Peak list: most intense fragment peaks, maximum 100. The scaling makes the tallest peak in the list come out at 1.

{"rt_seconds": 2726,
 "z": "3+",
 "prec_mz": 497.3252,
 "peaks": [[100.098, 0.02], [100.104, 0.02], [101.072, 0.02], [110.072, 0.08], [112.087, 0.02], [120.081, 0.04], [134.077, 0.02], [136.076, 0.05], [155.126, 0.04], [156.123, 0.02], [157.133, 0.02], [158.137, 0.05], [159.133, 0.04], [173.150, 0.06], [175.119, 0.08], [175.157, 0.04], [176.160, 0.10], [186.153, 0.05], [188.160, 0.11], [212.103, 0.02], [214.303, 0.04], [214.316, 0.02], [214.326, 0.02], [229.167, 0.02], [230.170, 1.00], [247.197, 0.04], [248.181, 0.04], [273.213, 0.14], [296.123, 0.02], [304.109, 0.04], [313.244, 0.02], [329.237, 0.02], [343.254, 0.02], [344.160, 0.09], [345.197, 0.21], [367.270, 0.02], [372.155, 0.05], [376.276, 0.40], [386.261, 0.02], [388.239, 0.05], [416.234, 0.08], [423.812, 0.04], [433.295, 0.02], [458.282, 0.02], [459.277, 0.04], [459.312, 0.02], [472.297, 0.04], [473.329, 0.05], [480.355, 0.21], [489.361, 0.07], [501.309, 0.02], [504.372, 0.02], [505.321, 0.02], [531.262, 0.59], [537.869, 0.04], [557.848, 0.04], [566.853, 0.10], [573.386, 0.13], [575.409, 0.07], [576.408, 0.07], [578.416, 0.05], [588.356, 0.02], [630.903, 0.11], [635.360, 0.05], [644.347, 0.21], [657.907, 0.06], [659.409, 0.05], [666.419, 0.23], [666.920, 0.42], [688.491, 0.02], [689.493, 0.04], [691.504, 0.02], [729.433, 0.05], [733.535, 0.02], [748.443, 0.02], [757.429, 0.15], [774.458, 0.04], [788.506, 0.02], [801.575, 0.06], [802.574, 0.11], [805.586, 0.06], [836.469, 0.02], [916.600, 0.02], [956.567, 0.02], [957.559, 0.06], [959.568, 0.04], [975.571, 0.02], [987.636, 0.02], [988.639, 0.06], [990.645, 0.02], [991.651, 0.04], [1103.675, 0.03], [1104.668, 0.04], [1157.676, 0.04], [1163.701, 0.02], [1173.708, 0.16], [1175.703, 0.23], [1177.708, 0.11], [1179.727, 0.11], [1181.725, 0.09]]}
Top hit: [+229.1629]-DADLLK[+229.1629]K[+229.1629], probability 99%
Theoretical neutral mass: 1488.9484 Da
Precursor error: +3.6 ppm
Intensity explained: 41%
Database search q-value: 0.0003
Measured neutral mass: 1488.954 Da
Stretches of unproven order: none
Labelled peaks:
230.17,whole tag
531.26,b3
376.28,y1
644.35,b4
345.20,b1
480.36,y4++
757.43,b5
573.39,y6++
416.23,b2
388.24,a2
729.43,a5
537.87,y5++
557.85,b6++
423.81,y3++
367.27,y2++
733.54,y2

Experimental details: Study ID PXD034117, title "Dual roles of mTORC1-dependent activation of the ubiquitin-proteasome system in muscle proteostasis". Taxon: Mus musculus. Experimental condition: material: skeletal muscle. The peptides come from proteins digested with trypsin. Run on Q Exactive HF.